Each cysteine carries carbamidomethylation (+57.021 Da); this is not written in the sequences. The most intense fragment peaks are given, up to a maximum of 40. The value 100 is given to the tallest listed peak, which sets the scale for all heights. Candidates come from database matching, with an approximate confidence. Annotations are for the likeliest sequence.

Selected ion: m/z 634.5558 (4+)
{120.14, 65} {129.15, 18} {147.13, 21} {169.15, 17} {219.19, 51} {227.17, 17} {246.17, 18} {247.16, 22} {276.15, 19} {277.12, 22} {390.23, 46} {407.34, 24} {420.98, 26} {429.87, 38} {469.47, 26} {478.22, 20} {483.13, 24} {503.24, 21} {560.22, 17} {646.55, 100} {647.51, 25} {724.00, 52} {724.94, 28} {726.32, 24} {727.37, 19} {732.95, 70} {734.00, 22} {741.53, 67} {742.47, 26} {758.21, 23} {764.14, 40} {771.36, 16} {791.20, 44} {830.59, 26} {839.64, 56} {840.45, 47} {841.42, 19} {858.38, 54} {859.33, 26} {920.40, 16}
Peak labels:
y1+ +K 147.13
y2+ +E 276.15
y7+ 920.40
y11++ 646.55
y12++ +W(kyn) 741.53
y13++ +V 791.20
y14++ +P 839.64
y14+++ 560.22
y18+++ 726.32
b2+ +FV 247.16
b6+ 771.36
b7+ +S 858.38
b7++ 429.87
b8++ +P 478.22
y1-H2O+ 129.15
a2+ 219.19
imm F 120.14
b7+ 13C 859.33
Leading candidate: FVIHCNSPVW(kyn)GADKCEELLEK 90%
Monoisotopic mass: 2534.1934 Da
Precursor mass error: +0.3 ppm
Share of listed intensity explained: 51%
Bonds covered: 10 of 20
Source protein: Core histone macro-H2A.1 (Macroh2a1, Q9QZQ8)
Taxon: Mus musculus
Residues the ladder does not order: F1-V2, H4-N6, G11-K14, C15-L19

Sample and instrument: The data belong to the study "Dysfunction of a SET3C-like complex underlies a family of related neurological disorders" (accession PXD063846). Sampled organism(s): Mus musculus. The proteins underwent trypsin digestion. Fragmentation: HCD. Low-resolution MS/MS; allow 0.5 m/z on fragment masses.